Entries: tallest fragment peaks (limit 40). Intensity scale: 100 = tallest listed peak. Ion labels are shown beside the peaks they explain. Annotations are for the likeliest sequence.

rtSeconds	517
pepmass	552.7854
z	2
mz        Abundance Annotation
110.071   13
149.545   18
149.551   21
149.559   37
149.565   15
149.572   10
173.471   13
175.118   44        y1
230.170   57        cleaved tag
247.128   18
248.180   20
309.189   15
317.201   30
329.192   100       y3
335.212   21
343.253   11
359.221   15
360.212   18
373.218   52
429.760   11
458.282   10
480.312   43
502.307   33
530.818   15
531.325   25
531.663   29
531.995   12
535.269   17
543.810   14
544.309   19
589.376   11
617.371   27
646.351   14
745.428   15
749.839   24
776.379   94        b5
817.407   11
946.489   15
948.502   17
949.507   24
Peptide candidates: {"[TMT6plex]-AC[Carbamidomethyl]TVDPGR": "moderate, 80%", "other": "very weak, 20%"}
Observed mass: 1103.556 Da

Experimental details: Biological source: Thermochaetoides thermophila. Experimental condition: strain: CGMCC 3.17990; material: mycelium; medium: CCM medium; time: 3 days growth; temperature: 30, 50 and 55 °C mixed in one TMT set; fraction: 11. The protease used was trypsin. Fragmentation by HCD; spectra measured on Q Exactive Plus.